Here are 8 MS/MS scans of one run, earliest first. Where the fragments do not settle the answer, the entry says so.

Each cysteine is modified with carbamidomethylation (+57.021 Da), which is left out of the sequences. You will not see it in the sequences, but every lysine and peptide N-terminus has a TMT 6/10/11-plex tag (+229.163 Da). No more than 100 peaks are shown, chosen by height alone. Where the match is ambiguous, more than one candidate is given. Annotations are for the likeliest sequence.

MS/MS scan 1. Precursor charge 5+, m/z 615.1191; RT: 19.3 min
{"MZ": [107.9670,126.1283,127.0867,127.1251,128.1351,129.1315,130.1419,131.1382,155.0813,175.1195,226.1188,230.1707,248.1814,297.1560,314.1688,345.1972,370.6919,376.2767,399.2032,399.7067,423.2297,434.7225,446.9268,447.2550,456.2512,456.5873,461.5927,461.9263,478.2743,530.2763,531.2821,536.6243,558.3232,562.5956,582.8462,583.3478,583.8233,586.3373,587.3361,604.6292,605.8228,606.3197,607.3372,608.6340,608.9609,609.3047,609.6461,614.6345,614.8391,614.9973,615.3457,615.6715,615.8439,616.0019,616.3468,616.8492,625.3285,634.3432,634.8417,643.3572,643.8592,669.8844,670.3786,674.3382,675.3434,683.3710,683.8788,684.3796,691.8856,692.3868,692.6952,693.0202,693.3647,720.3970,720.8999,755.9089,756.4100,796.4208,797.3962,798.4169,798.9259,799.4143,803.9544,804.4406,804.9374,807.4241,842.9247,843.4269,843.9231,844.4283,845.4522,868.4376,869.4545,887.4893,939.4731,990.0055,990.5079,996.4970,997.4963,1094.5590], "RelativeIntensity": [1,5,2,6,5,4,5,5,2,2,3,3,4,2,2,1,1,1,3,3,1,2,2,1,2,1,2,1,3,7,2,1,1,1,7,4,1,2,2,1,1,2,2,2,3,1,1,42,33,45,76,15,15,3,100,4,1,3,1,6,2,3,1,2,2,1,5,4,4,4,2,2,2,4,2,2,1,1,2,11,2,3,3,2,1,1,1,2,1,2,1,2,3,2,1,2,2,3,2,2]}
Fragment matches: y1 (175.12), y8++ (558.32), y10++ (643.36), y11++ (691.89), y11+++ (461.59), y12++ (720.40), y13++ (755.91), y14++ (804.44), y14+++ (536.62), y19++ (990.01), y20+++ (692.70), b4 (530.28), b7 (797.40), b8 (868.44), b9 (939.47), b10 (996.50), y10-H2O++ (634.34), y11-NH3++ (683.37), int(AGP) (226.12), int(AAGP) (297.16), intact tag (230.17), reporter (126.13), reporter (127.13), reporter (128.14), reporter (129.13), reporter (130.14), reporter (131.14), y11+++ isotope (461.93), b4 isotope (531.28), y10-H2O++ isotope (634.84), y10++ isotope (643.86), y11++ isotope (692.39), y12++ isotope (720.90), y13++ isotope (756.41), y14++ isotope (804.94), y19++ isotope (990.51), b10 isotope (997.50)
Likeliest peptide: GEGGPP(ox)GAAGPP(ox)GGSGPAGPP(ox)GP(ox)QGVKGER - 35%

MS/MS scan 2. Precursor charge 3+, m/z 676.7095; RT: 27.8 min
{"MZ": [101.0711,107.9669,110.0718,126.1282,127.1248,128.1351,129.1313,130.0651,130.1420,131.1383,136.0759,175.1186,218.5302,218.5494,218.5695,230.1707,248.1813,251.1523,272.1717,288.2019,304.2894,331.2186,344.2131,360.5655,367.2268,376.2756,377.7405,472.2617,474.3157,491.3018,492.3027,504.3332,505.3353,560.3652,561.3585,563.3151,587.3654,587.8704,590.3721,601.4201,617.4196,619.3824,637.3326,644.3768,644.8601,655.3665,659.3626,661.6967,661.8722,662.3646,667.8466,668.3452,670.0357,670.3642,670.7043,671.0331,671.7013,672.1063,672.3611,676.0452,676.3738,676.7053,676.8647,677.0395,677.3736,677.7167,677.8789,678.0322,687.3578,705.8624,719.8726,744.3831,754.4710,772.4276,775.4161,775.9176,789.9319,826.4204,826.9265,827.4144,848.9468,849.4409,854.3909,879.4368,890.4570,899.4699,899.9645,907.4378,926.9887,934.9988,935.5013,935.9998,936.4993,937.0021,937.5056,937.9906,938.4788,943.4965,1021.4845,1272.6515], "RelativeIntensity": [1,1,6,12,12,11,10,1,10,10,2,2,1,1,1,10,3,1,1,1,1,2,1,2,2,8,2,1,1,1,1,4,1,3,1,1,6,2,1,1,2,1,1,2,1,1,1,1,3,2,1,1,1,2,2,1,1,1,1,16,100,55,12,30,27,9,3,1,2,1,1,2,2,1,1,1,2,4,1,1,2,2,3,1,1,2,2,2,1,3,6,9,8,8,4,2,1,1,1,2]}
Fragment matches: y1 (376.28), y2 (491.30), y3 (590.37), y4++ (474.32), y6++ (587.37), y9++ (775.42), y10++ (848.95), b1 (331.22), b5 (854.39), b10++ (826.42), precursor-H2O+++ (670.36), precursor+++ (676.37), intact tag (230.17), reporter (126.13), reporter (127.12), reporter (128.14), reporter (129.13), reporter (130.14), reporter (131.14), y2 isotope (492.30), y6++ isotope (587.87), precursor-H2O+++ isotope (670.70), precursor-H2O+++ 2nd isotope (671.03), precursor+++ isotope (676.71), precursor+++ 2nd isotope (677.04), precursor+++ 3rd isotope (677.37), y9++ isotope (775.92), b10++ isotope (826.93), y10++ isotope (849.44)
Likeliest peptide: TFCSEPEKVDK selected as M+1 - 99%
Elemental formula: C81[13C]12H150N17[15N]3O27S

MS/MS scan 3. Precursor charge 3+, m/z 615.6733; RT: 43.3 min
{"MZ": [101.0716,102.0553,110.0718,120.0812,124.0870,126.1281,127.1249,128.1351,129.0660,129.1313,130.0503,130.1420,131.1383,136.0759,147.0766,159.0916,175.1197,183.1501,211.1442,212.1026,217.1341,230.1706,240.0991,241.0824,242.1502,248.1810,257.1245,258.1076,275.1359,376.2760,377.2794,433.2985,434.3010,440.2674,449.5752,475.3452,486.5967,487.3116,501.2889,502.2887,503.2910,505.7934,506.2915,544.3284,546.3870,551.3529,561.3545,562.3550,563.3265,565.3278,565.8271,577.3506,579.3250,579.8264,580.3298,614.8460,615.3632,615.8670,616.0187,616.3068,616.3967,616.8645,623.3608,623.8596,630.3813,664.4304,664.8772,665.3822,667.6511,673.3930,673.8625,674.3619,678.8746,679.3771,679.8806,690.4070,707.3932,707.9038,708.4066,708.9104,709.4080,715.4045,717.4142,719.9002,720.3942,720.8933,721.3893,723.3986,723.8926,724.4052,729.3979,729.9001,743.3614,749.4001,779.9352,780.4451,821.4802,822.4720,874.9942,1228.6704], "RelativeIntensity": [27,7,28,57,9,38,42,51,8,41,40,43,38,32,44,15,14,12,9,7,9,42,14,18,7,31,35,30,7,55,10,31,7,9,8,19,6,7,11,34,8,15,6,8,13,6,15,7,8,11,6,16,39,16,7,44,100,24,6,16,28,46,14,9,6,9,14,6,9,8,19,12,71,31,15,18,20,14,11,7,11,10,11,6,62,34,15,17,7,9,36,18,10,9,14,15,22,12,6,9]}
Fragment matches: y1 (147.08), y2 (275.14), b3++ (440.27), b4++ (505.79), b5++ (579.33), b6 (1228.67), b7++ (678.87), b8++ (729.40), y1-H2O (129.07), y2-H2O (257.12), y2-NH3 (258.11), b8-H2O++ (720.39), imm Q (101.07), imm E (102.06), imm F (120.08), imm Y (136.08), intact tag (230.17), reporter (126.13), reporter (127.12), reporter (128.14), reporter (129.13), reporter (130.14), reporter (131.14), b4++ isotope (506.29), b5++ isotope (579.83), b5++ 2nd isotope (580.33), b7++ isotope (679.38), b7++ 2nd isotope (679.88), b8-H2O++ isotope (720.89), b8-H2O++ 2nd isotope (721.39), b8++ isotope (729.90)
Likeliest peptide: KYEMFAQTLQQ - 99%
Elemental formula: C78[13C]8H135N17[15N]2O23S
Precursor error: +3.9 ppm
Peptide ends: one end was not made by the enzyme

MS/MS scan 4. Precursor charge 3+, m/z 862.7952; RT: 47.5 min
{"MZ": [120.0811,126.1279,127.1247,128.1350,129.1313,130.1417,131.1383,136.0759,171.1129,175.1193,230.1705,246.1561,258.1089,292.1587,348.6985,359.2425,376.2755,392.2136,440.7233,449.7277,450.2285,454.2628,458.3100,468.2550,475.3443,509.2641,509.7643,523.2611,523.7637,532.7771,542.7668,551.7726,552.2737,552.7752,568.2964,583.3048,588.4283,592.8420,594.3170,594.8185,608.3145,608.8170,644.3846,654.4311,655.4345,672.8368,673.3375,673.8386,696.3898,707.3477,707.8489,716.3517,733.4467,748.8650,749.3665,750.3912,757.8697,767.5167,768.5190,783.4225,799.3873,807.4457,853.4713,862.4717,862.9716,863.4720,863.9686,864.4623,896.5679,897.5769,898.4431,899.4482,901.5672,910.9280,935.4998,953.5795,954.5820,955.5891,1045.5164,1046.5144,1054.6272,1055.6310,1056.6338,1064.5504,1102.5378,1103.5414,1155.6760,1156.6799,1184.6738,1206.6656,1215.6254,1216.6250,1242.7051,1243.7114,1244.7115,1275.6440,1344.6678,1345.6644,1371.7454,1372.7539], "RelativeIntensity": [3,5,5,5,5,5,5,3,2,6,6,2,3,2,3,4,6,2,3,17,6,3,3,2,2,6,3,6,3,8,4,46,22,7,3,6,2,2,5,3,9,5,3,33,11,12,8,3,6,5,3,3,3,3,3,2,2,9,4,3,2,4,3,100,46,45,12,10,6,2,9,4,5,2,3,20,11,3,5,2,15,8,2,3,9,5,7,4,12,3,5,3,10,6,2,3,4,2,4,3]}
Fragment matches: y1 (175.12), y3 (359.24), y4 (458.31), y6 (654.43), y7 (767.52), y9 (953.58), y10 (1054.63), y11 (1155.68), y12 (1242.71), y13 (1371.75), b2 (454.26), b3 (583.30), b3++ (292.16), b4 (696.39), b4++ (348.70), b5 (783.42), b5++ (392.21), b6 (898.44), b6++ (449.73), b7 (1045.52), b7++ (523.26), b8 (1102.54), b8++ (551.77), b9 (1215.63), b9++ (608.31), b10 (1344.67), b10++ (672.84), b11++ (716.35), b6-H2O++ (440.72), b8-H2O++ (542.77), b11-H2O++ (707.35), b12-H2O++ (757.87), int(GL) (171.11), imm F (120.08), intact tag (230.17), reporter (126.13), reporter (127.12), reporter (128.14), reporter (129.13), reporter (130.14), reporter (131.14), b6++ isotope (450.23), b7++ isotope (523.76), b8++ isotope (552.27), b8++ 2nd isotope (552.78), b9++ isotope (608.82), y6 isotope (655.43), b10++ isotope (673.34), b10++ 2nd isotope (673.84), b11-H2O++ isotope (707.85), y7 isotope (768.52), b6 isotope (899.45), y9 isotope (954.58), y9 2nd isotope (955.59), b7 isotope (1046.51), y10 isotope (1055.63), y10 2nd isotope (1056.63), b8 isotope (1103.54), y11 isotope (1156.68), b9 isotope (1216.63), y12 isotope (1243.71), y12 2nd isotope (1244.71), b10 isotope (1345.66), y13 isotope (1372.75)
Likeliest peptide: SHELSDFGLESTTGEIPVVAIR - 99%
Elemental formula: C111[13C]4H185N28[15N]O38
Precursor error: +3.8 ppm
Peptide ends: one end was not made by the enzyme

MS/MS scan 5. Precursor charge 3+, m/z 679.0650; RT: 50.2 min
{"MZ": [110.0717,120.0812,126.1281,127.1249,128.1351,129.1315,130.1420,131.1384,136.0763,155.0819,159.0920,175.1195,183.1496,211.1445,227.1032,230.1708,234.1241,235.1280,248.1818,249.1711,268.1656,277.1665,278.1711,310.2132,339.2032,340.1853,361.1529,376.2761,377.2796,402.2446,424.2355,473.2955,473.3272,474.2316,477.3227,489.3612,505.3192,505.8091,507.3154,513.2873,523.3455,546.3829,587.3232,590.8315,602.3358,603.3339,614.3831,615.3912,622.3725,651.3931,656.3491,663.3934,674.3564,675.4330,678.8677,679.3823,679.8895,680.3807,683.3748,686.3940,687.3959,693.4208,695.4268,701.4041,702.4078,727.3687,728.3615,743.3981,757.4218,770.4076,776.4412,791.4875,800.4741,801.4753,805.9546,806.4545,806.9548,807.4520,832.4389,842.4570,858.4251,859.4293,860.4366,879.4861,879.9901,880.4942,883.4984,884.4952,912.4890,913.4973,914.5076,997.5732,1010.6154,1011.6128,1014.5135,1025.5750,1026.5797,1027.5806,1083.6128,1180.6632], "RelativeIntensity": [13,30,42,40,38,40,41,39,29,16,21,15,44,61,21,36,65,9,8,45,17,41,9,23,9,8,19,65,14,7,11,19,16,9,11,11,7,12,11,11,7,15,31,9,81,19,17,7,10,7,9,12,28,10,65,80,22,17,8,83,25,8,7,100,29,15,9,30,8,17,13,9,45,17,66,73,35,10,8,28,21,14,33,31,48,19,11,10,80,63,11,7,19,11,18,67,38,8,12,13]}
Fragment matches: y1 (376.28), y2 (473.30), y3 (602.34), y4 (701.40), y5 (800.47), y7 (1010.62), y7++ (505.81), b3 (587.32), b4 (686.39), b6 (912.49), b7 (1025.58), a6 (884.50), a7 (997.57), int(PLV) (310.21), int(PEL) (340.19), intact tag (230.17), reporter (126.13), reporter (127.12), reporter (128.14), reporter (129.13), reporter (130.14), reporter (131.14), y1 isotope (377.28), y3 isotope (603.33), b4 isotope (687.40), y4 isotope (702.41), y5 isotope (801.48), b6 isotope (913.50), b6 2nd isotope (914.51), y7 isotope (1011.61), b7 isotope (1026.58), b7 2nd isotope (1027.58)
Likeliest peptide: VEEVPELPLVVED(-h2o)K - 85%
Elemental formula: C88[13C]8H157N17[15N]2O28
Precursor error: +3.8 ppm

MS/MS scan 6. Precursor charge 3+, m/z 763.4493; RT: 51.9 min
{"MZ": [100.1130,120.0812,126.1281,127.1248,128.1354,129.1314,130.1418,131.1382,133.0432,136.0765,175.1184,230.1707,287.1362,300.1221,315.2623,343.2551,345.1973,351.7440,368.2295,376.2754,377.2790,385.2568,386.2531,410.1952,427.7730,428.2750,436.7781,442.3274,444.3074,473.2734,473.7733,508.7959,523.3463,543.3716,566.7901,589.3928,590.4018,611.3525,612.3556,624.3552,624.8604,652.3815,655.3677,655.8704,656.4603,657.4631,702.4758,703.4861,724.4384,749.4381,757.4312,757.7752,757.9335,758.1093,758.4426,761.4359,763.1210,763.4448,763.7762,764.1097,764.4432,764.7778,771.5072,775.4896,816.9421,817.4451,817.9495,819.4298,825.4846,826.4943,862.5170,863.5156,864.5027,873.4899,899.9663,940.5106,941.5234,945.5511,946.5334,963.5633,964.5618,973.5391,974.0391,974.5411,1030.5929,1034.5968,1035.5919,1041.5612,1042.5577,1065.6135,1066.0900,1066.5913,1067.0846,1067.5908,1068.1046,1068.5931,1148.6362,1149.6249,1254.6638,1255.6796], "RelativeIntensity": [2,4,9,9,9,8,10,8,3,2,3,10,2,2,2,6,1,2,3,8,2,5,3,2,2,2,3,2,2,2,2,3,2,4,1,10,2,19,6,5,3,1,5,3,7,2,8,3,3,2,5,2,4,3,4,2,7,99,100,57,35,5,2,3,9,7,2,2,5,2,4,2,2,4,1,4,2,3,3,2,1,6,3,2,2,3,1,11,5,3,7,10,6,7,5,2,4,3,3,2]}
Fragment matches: y1 (376.28), y5 (775.49), y13++ (816.94), y14++ (873.49), y16++ (973.54), b1 (343.26), b2 (444.31), b3 (543.37), b4 (656.46), a1 (315.26), precursor-H2O+++ (757.43), precursor-NH3+++ (757.78), int(TGQ) (287.14), intact tag (230.17), reporter (126.13), reporter (127.12), reporter (128.14), reporter (129.13), reporter (130.14), reporter (131.14), y1 isotope (377.28), b4 isotope (657.46), precursor-NH3+++ isotope (758.11), precursor-NH3+++ 2nd isotope (758.44), y13++ isotope (817.45), y13++ 2nd isotope (817.95), y16++ isotope (974.04), y16++ 2nd isotope (974.54)
Likeliest peptide: LTVLPPELGNLDLTGQK plus a sodium ion in place of a proton (+21.982 Da), site not determined - 90%

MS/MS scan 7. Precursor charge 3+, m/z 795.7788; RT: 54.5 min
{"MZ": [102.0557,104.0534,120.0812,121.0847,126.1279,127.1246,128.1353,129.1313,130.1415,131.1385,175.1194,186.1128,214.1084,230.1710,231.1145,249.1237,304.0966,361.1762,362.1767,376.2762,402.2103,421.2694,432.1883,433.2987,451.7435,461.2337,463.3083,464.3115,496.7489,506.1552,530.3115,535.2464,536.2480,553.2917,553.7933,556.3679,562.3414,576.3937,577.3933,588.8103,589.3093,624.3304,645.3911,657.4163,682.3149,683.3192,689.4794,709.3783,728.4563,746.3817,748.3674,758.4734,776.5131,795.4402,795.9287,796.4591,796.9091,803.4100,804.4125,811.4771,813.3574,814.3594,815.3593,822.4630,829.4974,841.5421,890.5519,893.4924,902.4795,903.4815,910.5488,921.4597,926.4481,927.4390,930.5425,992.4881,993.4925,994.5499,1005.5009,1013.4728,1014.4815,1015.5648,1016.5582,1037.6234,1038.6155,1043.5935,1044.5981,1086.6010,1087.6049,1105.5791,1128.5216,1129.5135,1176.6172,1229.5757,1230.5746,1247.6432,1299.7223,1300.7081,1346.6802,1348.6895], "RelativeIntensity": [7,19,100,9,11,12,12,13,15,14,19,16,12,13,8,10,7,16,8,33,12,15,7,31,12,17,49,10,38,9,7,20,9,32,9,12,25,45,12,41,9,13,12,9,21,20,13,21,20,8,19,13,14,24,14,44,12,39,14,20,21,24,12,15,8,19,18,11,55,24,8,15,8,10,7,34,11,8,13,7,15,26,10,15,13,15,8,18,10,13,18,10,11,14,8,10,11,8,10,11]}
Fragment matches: y1 (376.28), y2 (463.31), y3 (576.39), y4 (689.48), y5 (776.51), y6 (890.55), y7 (1037.62), y9 (1299.72), b4 (530.31), b6 (746.38), b7 (803.41), b8 (902.48), b9 (1015.56), b10 (1086.60), b12 (1348.69), imm E (102.06), imm F (120.08), intact tag (230.17), reporter (126.13), reporter (127.12), reporter (128.14), reporter (129.13), reporter (130.14), reporter (131.14), imm F isotope (121.08), y2 isotope (464.31), y3 isotope (577.39), b7 isotope (804.41), b8 isotope (903.48), b10 isotope (1087.60)
Likeliest peptide: AGATSEGVLAN(deam)FFNSLLSK - 98%
Elemental formula: C102[13C]8H175N23[15N]2O33
Precursor error: +6.4 ppm

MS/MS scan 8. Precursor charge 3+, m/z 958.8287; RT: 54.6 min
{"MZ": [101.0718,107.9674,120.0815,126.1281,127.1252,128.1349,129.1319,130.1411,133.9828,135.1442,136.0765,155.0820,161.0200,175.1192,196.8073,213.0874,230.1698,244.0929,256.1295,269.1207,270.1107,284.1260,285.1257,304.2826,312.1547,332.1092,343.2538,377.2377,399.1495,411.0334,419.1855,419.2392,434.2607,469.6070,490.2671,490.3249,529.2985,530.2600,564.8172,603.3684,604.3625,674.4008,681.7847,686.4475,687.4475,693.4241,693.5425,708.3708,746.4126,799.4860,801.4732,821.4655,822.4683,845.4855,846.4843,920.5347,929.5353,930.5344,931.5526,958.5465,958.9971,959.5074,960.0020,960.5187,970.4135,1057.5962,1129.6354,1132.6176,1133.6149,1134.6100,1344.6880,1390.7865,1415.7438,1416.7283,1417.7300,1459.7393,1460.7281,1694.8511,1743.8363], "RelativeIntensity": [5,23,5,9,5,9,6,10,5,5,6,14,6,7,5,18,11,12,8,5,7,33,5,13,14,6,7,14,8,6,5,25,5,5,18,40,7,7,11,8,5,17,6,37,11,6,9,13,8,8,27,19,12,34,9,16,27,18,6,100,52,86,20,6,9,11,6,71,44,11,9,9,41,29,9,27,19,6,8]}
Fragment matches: y1 (175.12), y3 (419.24), y5 (603.37), y6 (674.40), y7 (821.47), y8 (920.53), y10 (1132.62), y13 (1415.74), y13++ (708.37), b1 (377.24), b2 (490.32), b4 (686.45), b5 (801.47), b6 (929.54), b7 (1057.60), b10 (1344.69), b11 (1459.74), int(PG) (155.08), int(DP) (213.09), int(N(deam)Q) (244.09), int(DPG) (270.11), int(PGE) (284.13), int(PVN(deam)) (312.15), int(SED) (332.11), int(EDPG) (399.15), int(PDVFA) (530.26), imm Q (101.07), imm F (120.08), intact tag (230.17), reporter (126.13), reporter (127.13), reporter (128.13), reporter (129.13), reporter (130.14), b4 isotope (687.45), y7 isotope (822.47), b6 isotope (930.53), y10 isotope (1133.61), y10 2nd isotope (1134.61)
Likeliest peptide: FLPVN(deam)QQASEDPGEPDVFAIAPFR - 99%
Elemental formula: C129[13C]4H197N30[15N]O40
Precursor error: +7.1 ppm

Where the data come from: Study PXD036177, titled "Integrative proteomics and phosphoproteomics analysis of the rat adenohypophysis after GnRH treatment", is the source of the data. The sample was obtained from Rattus norvegicus. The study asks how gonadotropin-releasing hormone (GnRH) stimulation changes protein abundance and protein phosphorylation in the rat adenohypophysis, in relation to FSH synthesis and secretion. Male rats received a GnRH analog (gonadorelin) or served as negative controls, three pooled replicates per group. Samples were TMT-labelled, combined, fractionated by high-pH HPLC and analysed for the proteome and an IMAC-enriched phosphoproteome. Conditions of this sample: material: adenohypophysis; multiplexed conditions: negative control and GnRH (gonadorelin) treated. Peptides were generated by digestion with trypsin. Spectra were recorded on Q Exactive HF using HCD fragmentation.